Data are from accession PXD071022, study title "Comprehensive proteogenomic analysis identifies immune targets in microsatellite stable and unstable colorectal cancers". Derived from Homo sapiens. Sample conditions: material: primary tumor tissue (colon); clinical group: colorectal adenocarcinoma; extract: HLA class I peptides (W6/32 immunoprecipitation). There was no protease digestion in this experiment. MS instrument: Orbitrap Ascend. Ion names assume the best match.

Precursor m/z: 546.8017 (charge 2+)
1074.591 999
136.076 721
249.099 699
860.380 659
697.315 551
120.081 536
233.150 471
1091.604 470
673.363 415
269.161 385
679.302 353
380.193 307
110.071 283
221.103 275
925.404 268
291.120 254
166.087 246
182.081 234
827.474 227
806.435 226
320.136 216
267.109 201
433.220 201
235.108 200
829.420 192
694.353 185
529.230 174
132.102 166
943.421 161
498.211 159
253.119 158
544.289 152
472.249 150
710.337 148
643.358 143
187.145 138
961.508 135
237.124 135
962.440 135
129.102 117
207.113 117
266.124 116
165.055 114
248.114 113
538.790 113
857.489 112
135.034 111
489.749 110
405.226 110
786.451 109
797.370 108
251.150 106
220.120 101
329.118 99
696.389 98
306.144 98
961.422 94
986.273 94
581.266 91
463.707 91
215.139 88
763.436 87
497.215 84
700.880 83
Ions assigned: 110.071 imm(H) | 120.081 imm(F) | 132.102 y1 | 248.114 b2-H2O | 249.099 b2-NH3 | 251.150 y2-H2O | 266.124 b2 | 269.161 y2 | 320.136 b3-NH3 | 380.193 y3-NH3 | 433.220 b4-NH3 | 472.249 b8-H2O++ | 544.289 y4 | 643.358 y5 | 696.389 b6 | 806.435 b7-H2O | 827.474 y7 | 961.508 b8
Match: QHAIVFQHI [almost certain]
Molecular formula: C51H77N15O12 | Calculated monoisotopic mass: 1091.5876 Da | Mass error: +1.1 ppm | Matched intensity: 30% | Backbone bonds with an ion: 6 of 8 | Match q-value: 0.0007 | Source protein: Serine/threonine-protein phosphatase CPPED1 (CPPED1, Q9BRF8) | Protein positions: 198-206 | Taxon: Homo sapiens | Observed mass: 1091.589 Da